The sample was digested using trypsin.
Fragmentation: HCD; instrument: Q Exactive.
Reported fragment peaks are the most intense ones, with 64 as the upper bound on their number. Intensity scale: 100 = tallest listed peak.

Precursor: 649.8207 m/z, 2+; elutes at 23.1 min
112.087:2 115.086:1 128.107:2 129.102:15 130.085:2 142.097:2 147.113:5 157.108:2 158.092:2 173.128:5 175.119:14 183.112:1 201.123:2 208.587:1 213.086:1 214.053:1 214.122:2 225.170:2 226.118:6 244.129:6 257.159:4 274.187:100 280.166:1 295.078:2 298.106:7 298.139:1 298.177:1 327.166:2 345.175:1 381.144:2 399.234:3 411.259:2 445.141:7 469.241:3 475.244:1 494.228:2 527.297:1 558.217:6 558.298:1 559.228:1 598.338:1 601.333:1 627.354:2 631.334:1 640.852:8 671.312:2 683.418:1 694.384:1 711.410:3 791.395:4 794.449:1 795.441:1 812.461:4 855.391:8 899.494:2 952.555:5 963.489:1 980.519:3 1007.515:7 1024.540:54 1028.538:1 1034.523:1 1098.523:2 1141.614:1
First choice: VTDKPSLLM[+15.9949]C[+47.9847]K
Assignment confidence: weak, 40%
Observed mass: 1297.627 Da
Labelled peaks: 129.102 [y1-H2O], 130.085 [y1-NH3], 147.113 [y1], 173.128 [a2], 183.112 [b2-H2O], 201.123 [b2], 298.106 [y2], 298.139 [b3-H2O], 381.144 [y3-CH4SO], 445.141 [y3], 494.228 [y4-CH4SO], 671.312 [y5], 791.395 [y7-CH4SO], 855.391 [y7], 1098.523 [y9]